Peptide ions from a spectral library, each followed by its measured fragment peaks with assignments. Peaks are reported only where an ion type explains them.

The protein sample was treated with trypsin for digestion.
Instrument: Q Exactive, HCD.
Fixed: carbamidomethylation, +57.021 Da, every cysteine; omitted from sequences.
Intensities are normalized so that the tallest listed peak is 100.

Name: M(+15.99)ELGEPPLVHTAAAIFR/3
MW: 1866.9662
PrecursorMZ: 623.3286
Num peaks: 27
102.055 4 imm(E)
110.072 17 imm(H)
175.118 8 y1
187.071 6 internal GE
211.145 6 internal PL
249.091 21 a2
259.074 7 b2-H2O
277.086 23 b2
308.196 8 internal PPL
326.170 6 b3-CH4SO
390.168 21 b3
407.264 12 internal PPLV
434.742 4 y8-H2O^2+
443.748 6 y8^2+
544.325 4 internal PPLVH
577.341 4 y5
598.352 11 y11^2+
637.868 5 y12-H2O^2+
638.373 7 y12-NH3^2+
646.877 100 y12^2+
702.388 5 y13-H2O^2+
749.429 29 y7
796.457 5 y15^2+
886.493 28 y8
985.553 13 y9
1098.632 6 y10
1292.743 5 y12
Estimated confidence: 0.99

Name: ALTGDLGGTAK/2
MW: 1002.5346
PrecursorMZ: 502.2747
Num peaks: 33
129.102 12 y1-H2O
130.087 6 y1-NH3
131.081 5 internal TG-CO
147.113 12 y1
157.134 100 a2
159.076 7 internal TG
185.129 37 b2
187.144 4 internal LT-CO
200.140 2 y2-H2O
201.124 3 y2-NH3
215.140 3 internal LT
218.150 5 y2
256.094 2 internal TGD-H2O
274.104 12 internal TGD
286.177 4 b3
287.135 4 internal GGTA
319.199 6 y3
358.209 3 y4-H2O
376.220 7 y4
387.188 3 internal LTGD
415.229 4 y5-H2O
433.241 28 y5
440.214 2 b5-H2O
457.751 9 y10-H2O^2+
493.272 6 parent-H2O^2+
528.313 3 y6-H2O
546.324 33 y6
643.340 2 y7-H2O
661.351 18 y7
700.364 4 y8-H2O
718.374 43 y8
801.410 11 y9-H2O
819.421 90 y9
Estimated confidence: 0.99

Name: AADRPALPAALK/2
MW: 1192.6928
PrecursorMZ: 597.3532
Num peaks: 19
129.102 95 y1-H2O
130.087 47 y1-NH3
147.113 84 y1
240.134 20 internal PAA
260.196 31 y2
331.233 25 y3
348.195 17 b7^2+
396.723 36 b8^2+
414.209 14 b4
432.241 26 b9^2+
467.756 15 b10^2+
468.799 13 y9^2+
499.327 21 y5
695.385 71 b7
835.481 14 a9
863.461 30 b9
906.511 41 a10
934.509 100 b10
1047.591 47 b11
Estimated confidence: 0.99

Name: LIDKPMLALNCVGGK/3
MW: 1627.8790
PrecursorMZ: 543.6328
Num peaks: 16
129.102 100 y1-H2O
133.042 19 imm(C(cam))
147.113 29 y1
199.180 97 a2
227.176 30 b2
244.128 22 y3-NH3
261.156 48 y3
342.186 19 internal PML
360.222 24 y4
520.255 29 y5
634.295 67 y6
698.392 31 b6
747.382 45 y7
818.418 48 y8
882.512 26 b8
1159.587 33 y11
Estimated confidence: 0.99

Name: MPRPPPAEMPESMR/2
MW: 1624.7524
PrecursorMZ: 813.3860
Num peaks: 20
104.053 14 imm(M)
112.088 8 imm(R-NH3)
175.119 24 y1
189.087 16 internal ES-CO
217.083 32 internal ES
367.193 22 b3-H2O
385.202 63 b3
393.192 28 y3
572.758 20 y10^2+
621.289 16 y11^2+
699.334 13 y12^2+
699.834 17 y12^2+ iso1
750.324 27 y6
804.373 12 parent-H2O^2+
804.862 18 parent-NH3^2+
876.441 22 b8
1007.485 17 b9
1144.503 12 y10
1233.582 20 b11
1241.563 100 y11
Estimated confidence: 0.99

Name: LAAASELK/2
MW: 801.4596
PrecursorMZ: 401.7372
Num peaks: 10
129.102 53 y1-H2O
130.086 41 y1-NH3
147.113 60 y1
157.133 100 a2
185.129 39 b2
260.197 44 y2
476.273 26 y4
547.307 20 y5
618.345 68 y6
689.377 59 y7
Estimated confidence: 0.99